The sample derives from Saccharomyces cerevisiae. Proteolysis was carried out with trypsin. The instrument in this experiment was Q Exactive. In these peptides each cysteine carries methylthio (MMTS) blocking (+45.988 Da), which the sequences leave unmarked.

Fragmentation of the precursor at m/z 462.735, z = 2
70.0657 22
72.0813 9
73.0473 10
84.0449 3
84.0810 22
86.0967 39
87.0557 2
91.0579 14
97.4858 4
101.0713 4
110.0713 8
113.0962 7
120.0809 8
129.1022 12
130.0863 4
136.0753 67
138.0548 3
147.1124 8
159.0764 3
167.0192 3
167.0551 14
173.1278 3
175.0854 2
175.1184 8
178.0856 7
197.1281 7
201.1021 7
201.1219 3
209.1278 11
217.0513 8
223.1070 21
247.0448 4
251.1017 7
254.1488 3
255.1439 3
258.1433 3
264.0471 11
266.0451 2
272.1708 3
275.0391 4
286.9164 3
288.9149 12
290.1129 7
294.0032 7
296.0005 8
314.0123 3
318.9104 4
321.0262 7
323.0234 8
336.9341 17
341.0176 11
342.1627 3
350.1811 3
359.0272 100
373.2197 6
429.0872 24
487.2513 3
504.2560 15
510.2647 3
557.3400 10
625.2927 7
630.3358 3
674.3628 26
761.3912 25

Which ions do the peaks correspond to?
70.0657,imm P
86.0967,imm L/I
136.0753,imm Y
175.1184,y1+
223.1070,a2+
251.1017,b2+
255.1439,y2-NH3+
258.1433,int SGL
272.1708,y2+
290.1129,b3-H2O+
373.2197,y3+
504.2560,y4+
674.3628,y6+
761.3912,y7+

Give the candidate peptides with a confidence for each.
1. YSGLMTPR (confidence 99%)

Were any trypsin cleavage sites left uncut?
No.

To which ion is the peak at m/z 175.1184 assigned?
The ion at m/z 175.1184 is y1+, corresponding to the last residue (R), charge 1+.

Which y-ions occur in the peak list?
y1, y2, y3, y4, y6 and y7.